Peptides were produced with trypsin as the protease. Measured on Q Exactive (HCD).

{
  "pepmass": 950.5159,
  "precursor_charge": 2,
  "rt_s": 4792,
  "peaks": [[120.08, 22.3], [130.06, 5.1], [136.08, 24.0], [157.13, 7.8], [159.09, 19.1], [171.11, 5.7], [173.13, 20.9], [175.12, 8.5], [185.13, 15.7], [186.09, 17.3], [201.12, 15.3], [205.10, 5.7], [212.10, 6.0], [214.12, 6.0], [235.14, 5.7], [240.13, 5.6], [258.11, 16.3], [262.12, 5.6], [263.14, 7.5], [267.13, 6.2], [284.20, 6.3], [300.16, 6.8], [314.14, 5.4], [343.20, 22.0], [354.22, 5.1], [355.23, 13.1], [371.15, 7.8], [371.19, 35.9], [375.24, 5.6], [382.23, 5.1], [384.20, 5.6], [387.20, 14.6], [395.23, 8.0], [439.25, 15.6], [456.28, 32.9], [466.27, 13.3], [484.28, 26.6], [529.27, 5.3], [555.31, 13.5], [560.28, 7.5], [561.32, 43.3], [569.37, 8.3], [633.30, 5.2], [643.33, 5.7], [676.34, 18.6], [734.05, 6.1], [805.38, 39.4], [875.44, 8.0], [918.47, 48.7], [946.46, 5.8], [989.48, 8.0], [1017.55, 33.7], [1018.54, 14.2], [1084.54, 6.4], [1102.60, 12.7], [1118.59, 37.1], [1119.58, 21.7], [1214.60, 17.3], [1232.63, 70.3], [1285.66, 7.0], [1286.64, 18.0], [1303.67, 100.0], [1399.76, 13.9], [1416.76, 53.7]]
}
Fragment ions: 175.12 -> y1 +R; 375.24 -> y3 +TV; 561.32 -> y4 +W; 676.34 -> y5 +D; 805.38 -> y6 +E; 918.47 -> y7 +I; 1017.55 -> y8 +V; 1118.59 -> y9 +T; 1232.63 -> y10 +N; 1303.67 -> y11 +A; 1416.76 -> y12 +L; 185.13 -> b2 +IA; 371.19 -> b4 +EG; 484.28 -> b5 +L; 1214.60 -> y10-H2O; 1285.66 -> y11-H2O; 1286.64 -> y11-NH3; 643.33 -> y11-H2O^2; 466.27 -> b5-H2O; 157.13 -> a2; 343.20 -> a4; 456.28 -> a5; 171.11 -> int GL; 173.13 -> int TV-CO; 186.09 -> int AN; 201.12 -> int TV; 258.11 -> int AEG; 284.20 -> int GLL; 300.16 -> int EGL; 355.23 -> int GLLA; 159.09 -> imm W
Leading candidate: IAEGLLANTVIEDWTVR - 99%
Chemical formula: C85H138N22O27
Matched intensity: 72%
Bonds covered: 13 of 16
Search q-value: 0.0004
Neutral mass: 1899.017 Da